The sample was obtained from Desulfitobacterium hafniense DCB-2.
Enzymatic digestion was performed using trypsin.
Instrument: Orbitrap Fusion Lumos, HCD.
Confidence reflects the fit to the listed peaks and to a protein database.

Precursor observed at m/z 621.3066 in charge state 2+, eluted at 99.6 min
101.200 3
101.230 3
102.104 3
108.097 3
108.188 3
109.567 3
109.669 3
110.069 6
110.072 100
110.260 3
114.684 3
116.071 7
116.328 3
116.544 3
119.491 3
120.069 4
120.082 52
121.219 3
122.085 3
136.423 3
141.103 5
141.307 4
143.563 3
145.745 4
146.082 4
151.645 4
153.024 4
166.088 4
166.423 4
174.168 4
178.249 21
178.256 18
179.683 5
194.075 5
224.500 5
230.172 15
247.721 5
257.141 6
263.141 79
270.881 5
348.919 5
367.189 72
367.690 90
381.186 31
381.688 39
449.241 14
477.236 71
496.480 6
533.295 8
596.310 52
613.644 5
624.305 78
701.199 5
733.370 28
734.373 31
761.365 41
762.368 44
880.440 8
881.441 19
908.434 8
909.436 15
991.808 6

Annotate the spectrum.
y(1) +F 166.088; y(2) +P 263.141; b(2) +(tmt)-SC(cam) 477.236; b(3) +F 624.305; b(4) +H 761.365; b(4) 2+ 381.186; b(5) +F 908.434; a(2) 449.241; a(3) 596.310; a(4) 733.370; a(5) 880.440; immonium H 110.072; immonium F 120.082; tag ion 230.172

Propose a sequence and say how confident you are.
- (tmt)-SC(cam)FHFAPF	98%

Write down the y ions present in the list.
y1 and y2.

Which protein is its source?
ABC transporter related (Dhaf_4465, B8FVR6), residues 399 to 406.

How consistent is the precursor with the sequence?
Calculation gives m/z 621.3024, hence an error of +6.8 ppm.